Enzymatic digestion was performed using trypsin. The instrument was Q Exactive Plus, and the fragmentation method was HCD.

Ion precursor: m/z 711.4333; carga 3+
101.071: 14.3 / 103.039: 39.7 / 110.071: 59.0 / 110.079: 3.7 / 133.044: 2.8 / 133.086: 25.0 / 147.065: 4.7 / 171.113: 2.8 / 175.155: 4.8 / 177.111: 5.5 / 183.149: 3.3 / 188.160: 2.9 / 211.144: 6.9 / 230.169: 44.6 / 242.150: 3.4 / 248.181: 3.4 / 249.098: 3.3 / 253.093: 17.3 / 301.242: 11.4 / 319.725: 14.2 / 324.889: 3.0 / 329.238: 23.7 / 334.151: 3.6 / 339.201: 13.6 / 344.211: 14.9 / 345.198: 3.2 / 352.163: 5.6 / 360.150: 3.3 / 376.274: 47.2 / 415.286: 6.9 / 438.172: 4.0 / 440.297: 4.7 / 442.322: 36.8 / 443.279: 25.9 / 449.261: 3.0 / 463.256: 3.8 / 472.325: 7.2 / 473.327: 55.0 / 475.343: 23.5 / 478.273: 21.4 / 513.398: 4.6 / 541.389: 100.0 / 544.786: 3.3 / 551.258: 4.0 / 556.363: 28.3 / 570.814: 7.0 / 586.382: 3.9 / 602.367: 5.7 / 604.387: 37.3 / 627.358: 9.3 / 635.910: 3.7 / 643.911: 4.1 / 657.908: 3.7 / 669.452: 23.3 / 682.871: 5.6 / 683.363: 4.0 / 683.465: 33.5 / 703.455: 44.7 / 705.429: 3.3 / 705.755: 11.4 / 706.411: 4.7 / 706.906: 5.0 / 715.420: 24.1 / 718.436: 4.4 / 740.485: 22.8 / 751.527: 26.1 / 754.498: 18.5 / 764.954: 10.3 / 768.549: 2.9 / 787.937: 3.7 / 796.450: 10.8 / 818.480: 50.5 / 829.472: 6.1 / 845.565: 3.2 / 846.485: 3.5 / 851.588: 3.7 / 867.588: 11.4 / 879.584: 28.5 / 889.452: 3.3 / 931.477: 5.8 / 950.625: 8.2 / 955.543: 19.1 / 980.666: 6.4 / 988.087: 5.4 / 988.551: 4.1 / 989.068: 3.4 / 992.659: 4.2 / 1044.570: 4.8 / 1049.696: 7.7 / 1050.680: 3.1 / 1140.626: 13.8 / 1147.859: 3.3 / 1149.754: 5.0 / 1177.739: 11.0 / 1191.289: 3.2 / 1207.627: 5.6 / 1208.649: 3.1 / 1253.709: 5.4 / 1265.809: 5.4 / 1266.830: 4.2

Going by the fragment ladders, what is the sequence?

For precursor m/z 711.4333 and charge 3+: neutral mass 2131.278 Da.

The y series goes from the C-terminus, and its starting value is water plus a proton (19.018):
y1 376.274: +357.256 = K(+229.16)
y2 475.343: +99.069 = V
y3 604.387: +129.044 = E
y4 703.455: +99.068 = V
y5 818.480: +115.025 = D
y6 955.543: +137.063 = H
y8 1140.626: +185.083 = a gap consistent with A + N, or G + Q
y9 1253.709: +113.083 = L/I
From the end of the y ladder to the whole peptide (MH+): 878.58 = unidentified residues

b series | from N-terminus | start H+ (1.007):
b1 329.238: +328.231 = V with the terminal +229.16
b2 442.322: +113.084 = L/I
b3 541.389: +99.067 = V
b5 751.527: +210.138 = a gap consistent with L/I + P
b6 879.584: +128.057 = Q
b7 992.659: +113.075 = L/I
b8 1049.696: +57.037 = G
b9 1177.739: +128.043 = Q

These singly charged ions give only part of the sequence: [TMT6plex]-VLV[gap 210.138]QLGQHDVEVK[TMT6plex]. L stands for leucine or isoleucine, which have the same mass.

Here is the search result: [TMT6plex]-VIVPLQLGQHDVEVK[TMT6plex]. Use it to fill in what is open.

The gap of 210.138 is PL, calculated 210.137.
The whole peptide comes to 2131.277 Da, against 2131.278 measured.

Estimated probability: 0.99
Fragment assignments: y1 = 376.274; y2 = 475.343; y3 = 604.387; y4 = 703.455; y5 = 818.480; y6 = 955.543; y6(2+) = 478.273; y8 = 1140.626; y8(2+) = 570.814; y9 = 1253.709; y9(2+) = 627.358; y12(2+) = 796.450; b1 = 329.238; b2 = 442.322; b3 = 541.389; b5 = 751.527; b6 = 879.584; b7 = 992.659; b8 = 1049.696; b9 = 1177.739; b10(2+) = 657.908; b11(2+) = 715.420; b12(2+) = 764.954; b13(2+) = 829.472; y3-18 = 586.382; y10-17(2+) = 682.871; y12-17(2+) = 787.937; b11-18(2+) = 706.411; b11-17(2+) = 706.906; a1 = 301.242; a3 = 513.398; a6 = 851.588; a9 = 1149.754; prec-18(3+) = 705.429; prec-17(3+) = 705.755; int(LG) = 171.113; int(PL-28) = 183.149; int(PL) = 211.144; int(LQ) = 242.150; int(HD) = 253.093; int(PLQ) = 339.201; int(HDV) = 352.163; int(GQHD) = 438.172; imm. Q = 101.071; imm. H = 110.071; intact tag = 230.169